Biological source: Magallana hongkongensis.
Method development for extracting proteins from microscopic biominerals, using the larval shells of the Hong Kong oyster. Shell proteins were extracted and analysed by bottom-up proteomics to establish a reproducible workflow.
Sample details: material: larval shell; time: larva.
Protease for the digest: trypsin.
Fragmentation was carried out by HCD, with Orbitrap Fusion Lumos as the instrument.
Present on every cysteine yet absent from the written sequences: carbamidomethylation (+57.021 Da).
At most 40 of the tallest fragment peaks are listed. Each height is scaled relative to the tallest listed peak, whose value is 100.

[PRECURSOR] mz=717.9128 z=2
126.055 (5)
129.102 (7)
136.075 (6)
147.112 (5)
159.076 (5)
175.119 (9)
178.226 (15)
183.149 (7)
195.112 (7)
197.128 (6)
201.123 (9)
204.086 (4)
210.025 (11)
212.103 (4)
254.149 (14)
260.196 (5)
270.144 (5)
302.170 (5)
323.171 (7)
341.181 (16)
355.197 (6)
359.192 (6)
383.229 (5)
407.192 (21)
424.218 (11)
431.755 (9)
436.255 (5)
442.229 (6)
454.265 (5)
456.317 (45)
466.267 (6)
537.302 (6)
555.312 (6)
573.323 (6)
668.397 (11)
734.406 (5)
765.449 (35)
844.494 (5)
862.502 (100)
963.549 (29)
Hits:
1) ASLSLTPPPDPVIK: 0.99
Formula: C66H111N15O20
Error: -1.3 ppm
Intensity explained: 75%
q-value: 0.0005
Precursor neutral mass: 1433.811 Da
Matched peaks: 129.102 = y1-H2O, 147.112 = y1, 159.076 = b2, 195.112 = internal PP, 197.128 = internal PV, 201.123 = internal SL, 254.149 = b3-H2O, 260.196 = y2, 302.170 = internal SLT, 341.181 = b4-H2O, 359.192 = b4, 383.229 = y7^2, 407.192 = internal PPPD, 431.755 = y8^2, 454.265 = b5-H2O, 456.317 = y4, 555.312 = b6-H2O, 573.323 = b6, 668.397 = y6, 765.449 = y7, 844.494 = y8-H2O, 862.502 = y8, 963.549 = y9